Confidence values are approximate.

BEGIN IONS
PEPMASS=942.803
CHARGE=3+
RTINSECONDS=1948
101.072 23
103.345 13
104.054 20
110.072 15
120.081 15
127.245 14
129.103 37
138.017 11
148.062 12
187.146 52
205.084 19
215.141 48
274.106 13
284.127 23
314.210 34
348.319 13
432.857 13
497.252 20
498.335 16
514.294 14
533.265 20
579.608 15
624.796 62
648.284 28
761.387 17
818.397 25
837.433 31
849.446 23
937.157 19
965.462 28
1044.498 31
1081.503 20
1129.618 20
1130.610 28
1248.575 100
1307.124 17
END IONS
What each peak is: 148.062 y1 | 205.084 y2 | 533.265 y5 | 648.284 y6 | 818.397 y8 | 965.462 y9 | 1248.575 y12 | 624.796 y12(2+) | 215.141 b2 | 314.210 b3 | 498.335 b5 | 187.146 a2 | 274.106 DAS internal | 284.127 PGE internal | 101.072 immonium Q | 104.054 immonium M | 120.081 immonium F
Leading candidate: TIVLAYKLDASGMSQPGEFGIDKEAGE
Estimated probability: 90%
Elemental formula: C124H196N30O43S; Share of listed intensity explained: 59%; Bond coverage: 10 of 26; Protein match: VCBS repeat-containing protein (C3Y92_03105, A0A4P6HGS3); Order not fixed by the main ion series: T1-I2, L4-A5, Y6-Q15, P16-E18, G20-I21, K23-A25

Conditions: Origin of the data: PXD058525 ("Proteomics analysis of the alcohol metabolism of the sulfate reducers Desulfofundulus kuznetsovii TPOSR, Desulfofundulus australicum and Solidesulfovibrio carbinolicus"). Recorded for this sample: material: cells; genotype: wild type; treatment: electron donor: ethanol; dose: 20 mM; medium: sulfate basal medium with cobalt and vitamin B12; time: mid-exponential phase. Digestion was done with trypsin. The measurements used Orbitrap Exploris 480 as the mass spectrometer and HCD for fragmentation.